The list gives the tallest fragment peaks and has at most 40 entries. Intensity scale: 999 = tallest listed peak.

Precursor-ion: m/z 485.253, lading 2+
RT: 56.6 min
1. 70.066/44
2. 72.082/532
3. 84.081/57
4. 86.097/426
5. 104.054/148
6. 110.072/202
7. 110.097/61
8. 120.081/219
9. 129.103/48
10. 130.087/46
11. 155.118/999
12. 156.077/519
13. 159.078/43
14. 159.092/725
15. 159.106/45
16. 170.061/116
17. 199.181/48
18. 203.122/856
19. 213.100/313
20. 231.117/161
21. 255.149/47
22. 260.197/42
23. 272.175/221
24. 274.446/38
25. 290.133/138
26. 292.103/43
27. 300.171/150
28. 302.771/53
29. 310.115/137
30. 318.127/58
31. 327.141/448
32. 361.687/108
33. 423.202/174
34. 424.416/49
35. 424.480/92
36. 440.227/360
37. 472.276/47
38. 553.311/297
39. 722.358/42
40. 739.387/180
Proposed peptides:
1) VMWLINGH (0.99)
Modified residues: none; Chemical formula: C45H68N12O10S; Theoretical neutral mass: 968.4902 Da; Share of listed intensity explained: 74%; Bonds covered: 6 of 7; Peptide ends: one end was not made by the enzyme; Order not fixed by the main ion series: V1-M2
Marked peaks: {"203.122": "a2+", "159.092": "imm(W)", "72.082": "imm(V)", "156.077": "y1+", "327.141": "y3+", "86.097": "imm(L/I)", "440.227": "y4+", "213.100": "y2+", "553.311": "y5+", "272.175": "int. WL-CO", "110.072": "imm(H)", "739.387": "y6+", "423.202": "y4-NH3+", "231.117": "b2+", "300.171": "int. WL", "104.054": "imm(M)", "290.133": "int. MW-CO", "310.115": "y3-NH3+", "361.687": "y6-NH3++", "318.127": "int. MW", "722.358": "y6-NH3+"}

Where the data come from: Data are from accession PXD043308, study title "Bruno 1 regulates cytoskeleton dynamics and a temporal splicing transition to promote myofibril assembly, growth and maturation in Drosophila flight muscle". This sample is of Drosophila melanogaster origin. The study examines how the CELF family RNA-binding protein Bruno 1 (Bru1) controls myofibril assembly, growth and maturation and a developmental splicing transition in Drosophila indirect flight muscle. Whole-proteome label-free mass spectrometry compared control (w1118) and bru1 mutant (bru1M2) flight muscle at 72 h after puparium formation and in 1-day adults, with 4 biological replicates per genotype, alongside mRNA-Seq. Sample conditions: material: flight muscle. Protein cleavage by trypsin. MS instrument: Q Exactive HF | fragmentation: HCD.